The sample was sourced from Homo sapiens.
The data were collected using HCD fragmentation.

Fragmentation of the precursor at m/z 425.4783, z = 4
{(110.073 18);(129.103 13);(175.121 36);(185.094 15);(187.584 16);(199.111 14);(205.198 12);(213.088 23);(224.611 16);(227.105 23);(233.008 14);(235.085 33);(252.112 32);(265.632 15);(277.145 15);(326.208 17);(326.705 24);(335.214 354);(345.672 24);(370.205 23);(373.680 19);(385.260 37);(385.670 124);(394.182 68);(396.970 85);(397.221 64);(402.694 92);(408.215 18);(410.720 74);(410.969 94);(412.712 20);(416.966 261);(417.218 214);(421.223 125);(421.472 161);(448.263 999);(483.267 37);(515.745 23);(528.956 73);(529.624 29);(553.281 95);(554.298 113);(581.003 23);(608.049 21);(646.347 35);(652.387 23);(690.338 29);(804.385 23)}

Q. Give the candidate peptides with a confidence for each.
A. NHRPSPDPEQRPLR
Assignment confidence: 99%

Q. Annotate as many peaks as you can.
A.
110.073 Imm-H
175.121 y1
185.094 int(PS)
199.111 int(PE-CO)
213.088 int(PD)
227.105 int(PE)
235.085 b2-NH3
252.112 b2
326.705 y5-NH3++
335.214 y5++
385.260 y3
394.182 b7-NH3++
396.970 y13++++
397.221 y13++++ isotope
402.694 b7++
408.215 b3
421.223 p-NH3++++
421.472 p-NH3++++ isotope
448.263 y7++
483.267 y12+++
515.745 b9++
528.956 y13+++
554.298 y9++
646.347 y11++
804.385 b7